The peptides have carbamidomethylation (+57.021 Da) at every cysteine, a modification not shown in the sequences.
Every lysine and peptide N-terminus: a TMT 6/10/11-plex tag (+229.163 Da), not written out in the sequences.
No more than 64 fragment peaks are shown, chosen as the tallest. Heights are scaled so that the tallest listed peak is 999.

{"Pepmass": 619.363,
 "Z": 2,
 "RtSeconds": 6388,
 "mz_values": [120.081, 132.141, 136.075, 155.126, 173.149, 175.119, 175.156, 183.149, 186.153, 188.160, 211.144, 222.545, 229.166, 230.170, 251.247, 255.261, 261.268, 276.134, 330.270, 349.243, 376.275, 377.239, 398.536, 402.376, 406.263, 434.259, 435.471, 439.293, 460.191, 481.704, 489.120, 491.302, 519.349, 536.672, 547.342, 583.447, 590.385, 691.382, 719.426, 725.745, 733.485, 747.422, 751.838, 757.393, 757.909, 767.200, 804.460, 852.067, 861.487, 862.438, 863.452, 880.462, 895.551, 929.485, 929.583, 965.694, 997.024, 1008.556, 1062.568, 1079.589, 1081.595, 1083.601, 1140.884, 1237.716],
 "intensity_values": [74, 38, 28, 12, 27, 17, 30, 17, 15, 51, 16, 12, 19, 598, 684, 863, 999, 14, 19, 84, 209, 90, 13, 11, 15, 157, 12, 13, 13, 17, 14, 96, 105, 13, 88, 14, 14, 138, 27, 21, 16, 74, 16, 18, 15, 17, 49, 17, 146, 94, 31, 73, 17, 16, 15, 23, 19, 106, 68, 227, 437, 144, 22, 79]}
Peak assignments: 120.081 is Imm-F | 230.170 is intact tag | 349.243 is a1 | 376.275 is y1 | 377.239 is b1 | 406.263 is a2 | 434.259 is b2 | 491.302 is y2 | 519.349 is a3 | 547.342 is b3 | 691.382 is y4 | 719.426 is a5 | 747.422 is b5 | 804.460 is y5 | 861.487 is y6 | 1237.716 is parent
Plausible peptides: {"FGIAEDK": "95%"}
Modified residues: only the fixed ones; Formula: C51[13C]8H94N10[15N]2O16; Calculated monoisotopic mass: 1236.7120 Da; Explained intensity: 32%; Backbone bonds with an ion: 5 of 6; Protein: Elongation factor 2 (MGAL_10B026869, A0A8B6EYD8); Location: 238-244; Measured neutral mass: 1236.711 Da

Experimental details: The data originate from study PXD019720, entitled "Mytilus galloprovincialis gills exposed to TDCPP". The biological source of the sample is Mytilus galloprovincialis. Recorded for this sample: run type: fraction series; material: gills; mixed conditions: control, solvent control (acetone) and TDCPP 10 µg/L at 7 and 28 days; extract: high pH reversed-phase peptide fraction; fraction: fraction 4. Digestion protease: trypsin. MS used: LTQ Orbitrap Elite.